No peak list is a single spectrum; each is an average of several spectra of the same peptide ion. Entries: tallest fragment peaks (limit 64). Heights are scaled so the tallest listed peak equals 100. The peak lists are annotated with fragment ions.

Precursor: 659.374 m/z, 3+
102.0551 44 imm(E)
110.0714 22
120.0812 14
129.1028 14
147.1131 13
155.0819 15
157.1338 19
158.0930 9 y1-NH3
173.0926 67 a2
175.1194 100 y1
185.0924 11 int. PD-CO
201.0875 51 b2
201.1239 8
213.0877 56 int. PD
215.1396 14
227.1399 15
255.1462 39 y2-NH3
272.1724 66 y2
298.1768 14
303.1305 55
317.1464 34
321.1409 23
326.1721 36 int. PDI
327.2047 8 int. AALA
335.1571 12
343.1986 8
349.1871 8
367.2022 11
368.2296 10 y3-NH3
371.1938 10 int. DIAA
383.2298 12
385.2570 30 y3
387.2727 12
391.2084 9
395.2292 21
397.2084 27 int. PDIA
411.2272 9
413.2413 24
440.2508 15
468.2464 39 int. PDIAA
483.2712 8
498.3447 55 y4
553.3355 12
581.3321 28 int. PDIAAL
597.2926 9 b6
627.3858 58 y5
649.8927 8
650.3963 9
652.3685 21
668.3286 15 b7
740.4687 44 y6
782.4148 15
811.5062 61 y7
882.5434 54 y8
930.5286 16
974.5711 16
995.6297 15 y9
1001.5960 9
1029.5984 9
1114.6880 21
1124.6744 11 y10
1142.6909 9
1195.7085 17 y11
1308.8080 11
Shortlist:
1. AEPDIAALAELAALQ(deam)LLPR	99%
Monoisotopic mass: 1975.0990 Da | Share of listed intensity explained: 63% | Protein match: Lysine-sensitive aspartokinase 3 (lysC, P08660) | Position in protein: 155-173 | Order taken from the database: A1-E2, P3-A6

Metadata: The analysed material came from Escherichia coli. Fragmentation used: HCD.